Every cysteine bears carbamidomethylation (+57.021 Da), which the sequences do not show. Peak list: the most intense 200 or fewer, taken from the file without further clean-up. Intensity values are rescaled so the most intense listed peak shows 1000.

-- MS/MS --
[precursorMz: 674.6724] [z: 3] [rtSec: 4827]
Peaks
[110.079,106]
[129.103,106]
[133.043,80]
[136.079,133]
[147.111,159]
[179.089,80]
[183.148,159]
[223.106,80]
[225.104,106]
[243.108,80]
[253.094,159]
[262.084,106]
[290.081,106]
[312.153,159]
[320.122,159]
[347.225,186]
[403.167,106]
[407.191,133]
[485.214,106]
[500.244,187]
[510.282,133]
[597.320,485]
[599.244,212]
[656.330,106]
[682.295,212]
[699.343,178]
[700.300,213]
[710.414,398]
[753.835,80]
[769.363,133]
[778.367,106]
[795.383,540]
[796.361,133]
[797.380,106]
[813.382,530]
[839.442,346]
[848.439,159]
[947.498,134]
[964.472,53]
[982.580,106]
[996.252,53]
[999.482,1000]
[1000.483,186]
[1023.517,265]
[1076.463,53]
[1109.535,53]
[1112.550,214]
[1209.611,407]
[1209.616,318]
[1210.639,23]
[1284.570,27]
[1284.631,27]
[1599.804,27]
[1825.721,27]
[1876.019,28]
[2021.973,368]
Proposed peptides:
1. NPYSHTIPICEISYSLK (confidence 99%)
Backbone bonds with an ion: 10 of 16
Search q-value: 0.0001
Precursor neutral mass: 2020.995 Da
Order not shown by the fragments: N1-H5, E11-I12, S15-L16
Ions assigned:
147.111	y1
347.225	y3
510.282	y4
597.320	y5
839.442	y7
999.482	y8
500.244	y8^2+
1112.550	y9
1209.616	y10
599.244	b5
700.300	b6
813.382	b7
407.191	b7^2+
1023.517	b9
682.295	b6-H2O
795.383	b7-H2O
796.361	b7-NH3
2021.973	precursor
485.214	internal PYSH
699.343	internal PYSHTI
133.043	immonium C(cam)
1000.483	y8 13C

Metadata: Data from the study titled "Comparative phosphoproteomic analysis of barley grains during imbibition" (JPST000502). Sample details: organism: Hordeum vulgare; strain: Golden Promise; material: embryo; extract: phosphopeptide enrichment (HAMMOC, titania). The digest was prepared with trypsin. The instrument used was TripleTOF 5600.